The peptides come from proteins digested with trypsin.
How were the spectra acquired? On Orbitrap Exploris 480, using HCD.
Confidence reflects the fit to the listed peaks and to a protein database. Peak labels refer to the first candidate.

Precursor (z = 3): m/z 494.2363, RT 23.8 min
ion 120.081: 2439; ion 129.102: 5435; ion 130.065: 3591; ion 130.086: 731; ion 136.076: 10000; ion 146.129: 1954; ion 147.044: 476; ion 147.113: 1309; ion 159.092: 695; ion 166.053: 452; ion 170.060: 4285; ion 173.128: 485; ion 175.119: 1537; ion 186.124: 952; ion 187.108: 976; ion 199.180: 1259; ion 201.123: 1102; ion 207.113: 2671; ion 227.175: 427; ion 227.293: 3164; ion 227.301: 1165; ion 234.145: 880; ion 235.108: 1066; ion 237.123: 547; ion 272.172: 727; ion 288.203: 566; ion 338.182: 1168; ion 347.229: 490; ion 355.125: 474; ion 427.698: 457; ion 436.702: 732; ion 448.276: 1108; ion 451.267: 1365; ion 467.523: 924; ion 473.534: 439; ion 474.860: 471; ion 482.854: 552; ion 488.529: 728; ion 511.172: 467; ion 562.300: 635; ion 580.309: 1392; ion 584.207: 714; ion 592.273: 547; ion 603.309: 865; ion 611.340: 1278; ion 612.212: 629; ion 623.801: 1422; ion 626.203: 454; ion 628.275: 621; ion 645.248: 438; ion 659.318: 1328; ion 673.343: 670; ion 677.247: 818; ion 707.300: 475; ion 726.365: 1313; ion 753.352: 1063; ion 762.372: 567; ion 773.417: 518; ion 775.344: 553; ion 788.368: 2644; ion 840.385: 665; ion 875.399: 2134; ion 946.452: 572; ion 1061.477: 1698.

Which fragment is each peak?
147.113 y1 +K, 234.145 y2 +S, 347.229 y3 +L, 448.276 y4 +T, 611.340 y5 +Y, 726.365 y6 +N(deam), 946.452 y8 +GY, 1061.477 y9 +D, 623.801 y11 2+ +GK, 659.318 y12 2+ +A, 235.108 b2 +YA, 592.273 b6, 129.102 y1-H2O, 130.086 y1-NH3, 436.702 y7-NH3 2+, 207.113 a2, 136.076 Y immonium

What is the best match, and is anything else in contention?
YAGKDGYN(deam)YTLSK
Certainty: secure

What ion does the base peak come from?
The peak at m/z 136.076 is the ion Y immonium, which here means the immonium ion of tyrosine.

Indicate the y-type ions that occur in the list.
y1, y2, y3, y4, y5, y6, y8, y9, y11 and y12.

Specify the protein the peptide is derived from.
Protein S100-A11 (S100A11, P31949), residues 24 to 36.

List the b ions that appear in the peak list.
b2 and b6.